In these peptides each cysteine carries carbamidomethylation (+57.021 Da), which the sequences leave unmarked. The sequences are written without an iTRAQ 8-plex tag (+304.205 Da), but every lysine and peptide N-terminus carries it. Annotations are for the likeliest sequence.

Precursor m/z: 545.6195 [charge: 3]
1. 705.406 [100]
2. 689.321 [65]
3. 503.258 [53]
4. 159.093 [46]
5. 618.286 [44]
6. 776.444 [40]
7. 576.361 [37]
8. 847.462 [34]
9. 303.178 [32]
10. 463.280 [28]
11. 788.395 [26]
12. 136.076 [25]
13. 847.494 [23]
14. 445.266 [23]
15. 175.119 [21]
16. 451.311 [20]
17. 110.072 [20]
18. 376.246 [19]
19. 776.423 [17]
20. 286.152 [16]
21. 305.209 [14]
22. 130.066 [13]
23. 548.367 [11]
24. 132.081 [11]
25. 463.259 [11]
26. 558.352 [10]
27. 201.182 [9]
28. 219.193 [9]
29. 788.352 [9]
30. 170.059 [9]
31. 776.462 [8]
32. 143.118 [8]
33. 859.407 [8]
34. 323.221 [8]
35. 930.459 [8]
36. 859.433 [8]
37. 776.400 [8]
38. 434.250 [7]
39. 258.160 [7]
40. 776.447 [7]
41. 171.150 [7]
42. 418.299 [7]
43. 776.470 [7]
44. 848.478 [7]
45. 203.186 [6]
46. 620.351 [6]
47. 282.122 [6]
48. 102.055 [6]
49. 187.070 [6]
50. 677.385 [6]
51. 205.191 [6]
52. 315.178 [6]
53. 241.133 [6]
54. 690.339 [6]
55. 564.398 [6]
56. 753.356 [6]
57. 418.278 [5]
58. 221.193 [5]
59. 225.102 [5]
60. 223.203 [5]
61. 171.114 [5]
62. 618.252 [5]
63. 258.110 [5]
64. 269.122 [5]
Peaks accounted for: y1 175.119 | y2 303.178 | y4 503.258 | y5 618.286 | y6 689.321 | y7 788.395 | y8 859.433 | y9 930.459 | b1 376.246 | b2 463.280 | b3 576.361 | b4 705.406 | b5 776.447 | b6 847.494 | y2-17 286.152 | b2-18 445.266 | b3-18 558.352 | a3 548.367 | AV-28 internal 143.118 | AV internal 171.114 | AD internal 187.070 | EQ internal 258.110 | imm. E 102.055
Ranked matches:
1) ASLEAAVADAEQR - 90%
Monoisotopic mass: 1633.8578 Da
Protein: Keratin, type II cytoskeletal 8 (KRT8, A0ABI8AMH6)
Precursor neutral mass: 1633.837 Da
Order not fixed by the main ion series: A10-E11

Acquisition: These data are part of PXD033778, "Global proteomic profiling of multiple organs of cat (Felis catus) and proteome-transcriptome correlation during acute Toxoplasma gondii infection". The analysed material came from Felis catus. The enzyme used for digestion was trypsin. Acquired on TripleTOF 5600.